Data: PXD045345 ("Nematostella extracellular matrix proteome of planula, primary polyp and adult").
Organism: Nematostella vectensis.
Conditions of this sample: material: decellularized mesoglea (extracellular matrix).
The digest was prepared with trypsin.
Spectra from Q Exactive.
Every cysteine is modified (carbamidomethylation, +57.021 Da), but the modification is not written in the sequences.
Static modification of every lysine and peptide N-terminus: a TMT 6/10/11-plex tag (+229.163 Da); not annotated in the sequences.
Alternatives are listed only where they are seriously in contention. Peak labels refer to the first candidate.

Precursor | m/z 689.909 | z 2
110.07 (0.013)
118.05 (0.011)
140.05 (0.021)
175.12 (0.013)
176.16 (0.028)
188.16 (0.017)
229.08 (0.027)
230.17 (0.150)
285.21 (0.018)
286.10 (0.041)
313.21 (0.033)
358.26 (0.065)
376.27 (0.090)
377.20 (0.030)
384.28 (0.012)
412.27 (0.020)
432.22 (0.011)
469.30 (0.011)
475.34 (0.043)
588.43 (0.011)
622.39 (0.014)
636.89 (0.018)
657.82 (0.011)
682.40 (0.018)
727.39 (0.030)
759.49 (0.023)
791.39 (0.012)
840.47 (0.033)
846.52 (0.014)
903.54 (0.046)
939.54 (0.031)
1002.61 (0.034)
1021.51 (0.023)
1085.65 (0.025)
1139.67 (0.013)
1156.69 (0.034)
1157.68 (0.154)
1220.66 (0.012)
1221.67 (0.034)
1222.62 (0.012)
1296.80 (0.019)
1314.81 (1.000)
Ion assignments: 376.27 y(1)+ +K, 475.34 y(2)+ +V, 588.43 y(3)+ +I, 759.49 y(5)+ +GN, 846.52 y(6)+ +S, 903.54 y(7)+ +G, 1002.61 y(8)+ +V, 377.20 b(1)+ +M(ox), 791.39 b(6)+, 358.26 y(1)-H2O+, 412.27 b(2)-CH4SO+, 469.30 b(3)-CH4SO+, 727.39 b(6)-CH4SO+, 840.47 b(7)-CH4SO+, 939.54 b(8)-CH4SO+, 230.17 tag ion
Peptide matches: {"M(ox)VGSGNIVK": 0.90}
PTMs: oxidation on M1
Calculated monoisotopic mass: 1377.8056 Da
Explained intensity: 28%
Backbone bonds with an ion: 7 of 8
Source protein: Calx-beta domain-containing protein (NEMVEDRAFT_v1g239709, A7RP49)
Organism: Nematostella vectensis
Precursor neutral mass: 1377.803 Da
Stretches of unproven order: G5-N6